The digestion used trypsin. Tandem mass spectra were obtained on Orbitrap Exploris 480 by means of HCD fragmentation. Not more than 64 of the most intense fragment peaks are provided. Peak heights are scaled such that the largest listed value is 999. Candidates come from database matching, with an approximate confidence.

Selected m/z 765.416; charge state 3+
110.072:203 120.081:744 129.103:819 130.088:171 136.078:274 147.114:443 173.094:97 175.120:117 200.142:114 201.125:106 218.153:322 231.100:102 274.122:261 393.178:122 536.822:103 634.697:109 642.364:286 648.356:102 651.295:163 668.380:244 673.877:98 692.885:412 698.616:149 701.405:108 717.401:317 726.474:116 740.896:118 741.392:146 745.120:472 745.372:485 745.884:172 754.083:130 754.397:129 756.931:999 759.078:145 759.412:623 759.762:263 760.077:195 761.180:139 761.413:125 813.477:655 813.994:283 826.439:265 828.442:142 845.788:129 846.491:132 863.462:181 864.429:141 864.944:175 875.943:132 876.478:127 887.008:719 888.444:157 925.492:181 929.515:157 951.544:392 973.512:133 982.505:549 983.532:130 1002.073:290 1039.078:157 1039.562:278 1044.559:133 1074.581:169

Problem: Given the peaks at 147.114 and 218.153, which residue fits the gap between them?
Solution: The gap is 71.039, which matches alanine (A), residue mass 71.037.

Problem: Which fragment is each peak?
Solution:
  147.114 y1
  218.153 y2
  642.364 y12++
  692.885 y13++
  756.931 y14++
  813.477 y15++
  887.008 y16++
  951.544 y17++
  1002.073 y18++
  717.401 y19+++
  393.178 b4
  875.943 b16++
  925.492 b17++
  982.505 b18++
  1074.581 b20++
  129.103 y1-H2O
  130.088 y1-NH3
  200.142 y2-H2O
  201.125 y2-NH3
  274.122 b3-H2O
  651.295 b6-H2O
  973.512 b18-H2O++
  759.412 precursor-H2O+++
  231.100 internal TE
  120.081 immonium F

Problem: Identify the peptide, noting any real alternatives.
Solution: GSFTEFIKTPDRGQVSVNIAK
Probability correct: 0.99
Competing matches: none in contention